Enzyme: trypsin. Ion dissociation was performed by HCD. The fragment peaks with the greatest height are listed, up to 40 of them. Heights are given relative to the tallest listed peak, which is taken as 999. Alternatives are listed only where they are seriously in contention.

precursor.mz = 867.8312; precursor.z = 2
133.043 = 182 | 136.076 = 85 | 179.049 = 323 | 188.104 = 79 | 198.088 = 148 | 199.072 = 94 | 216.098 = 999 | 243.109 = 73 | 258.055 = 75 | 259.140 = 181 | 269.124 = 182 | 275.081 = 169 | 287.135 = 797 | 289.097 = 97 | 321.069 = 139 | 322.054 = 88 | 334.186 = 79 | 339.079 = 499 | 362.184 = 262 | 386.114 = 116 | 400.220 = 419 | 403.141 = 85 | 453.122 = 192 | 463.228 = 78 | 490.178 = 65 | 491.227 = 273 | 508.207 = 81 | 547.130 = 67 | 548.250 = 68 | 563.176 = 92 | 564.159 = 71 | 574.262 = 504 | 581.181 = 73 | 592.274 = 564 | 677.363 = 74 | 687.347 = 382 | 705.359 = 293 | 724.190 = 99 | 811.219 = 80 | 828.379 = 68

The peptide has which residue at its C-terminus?
Cysteine [C].

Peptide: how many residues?
The peptide is 14 residues long.

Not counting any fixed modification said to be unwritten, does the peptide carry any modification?
Yes, namely carbamidomethylation on C10, carbamidomethylation on C13 and carbamidomethylation on C14.

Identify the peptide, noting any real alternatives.
1. NTAIYSQESC[Carbamidomethyl]QNC[Carbamidomethyl]C[Carbamidomethyl], probability 0.99

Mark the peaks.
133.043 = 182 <C(cam) immonium> | 136.076 = 85 <Y immonium> | 179.049 = 323 <y1> | 188.104 = 79 <a2> | 198.088 = 148 <b2-H2O> | 199.072 = 94 <b2-NH3> | 216.098 = 999 <b2> | 243.109 = 73 <int(QN)> | 258.055 = 75 <unknown> | 259.140 = 181 <a3> | 269.124 = 182 <b3-H2O> | 275.081 = 169 <int(NC[Carbamidomethyl])> | 287.135 = 797 <b3> | 289.097 = 97 <int(C[Carbamidomethyl]Q)> | 321.069 = 139 <y2-H2O> | 322.054 = 88 <unknown> | 334.186 = 79 <unknown> | 339.079 = 499 <y2> | 362.184 = 262 <unknown> | 386.114 = 116 <unknown> | 400.220 = 419 <b4> | 403.141 = 85 <int(C[Carbamidomethyl]QN)> | 453.122 = 192 <y3> | 463.228 = 78 <unknown> | 490.178 = 65 <unknown> | 491.227 = 273 <unknown> | 508.207 = 81 <int(YSQE)> | 547.130 = 67 <unknown> | 548.250 = 68 <unknown> | 563.176 = 92 <unknown> | 564.159 = 71 <y4-NH3> | 574.262 = 504 <unknown> | 581.181 = 73 <y4> | 592.274 = 564 <unknown> | 677.363 = 74 <unknown> | 687.347 = 382 <unknown> | 705.359 = 293 <unknown> | 724.190 = 99 <y5-NH3> | 811.219 = 80 <y6-NH3> | 828.379 = 68 <unknown>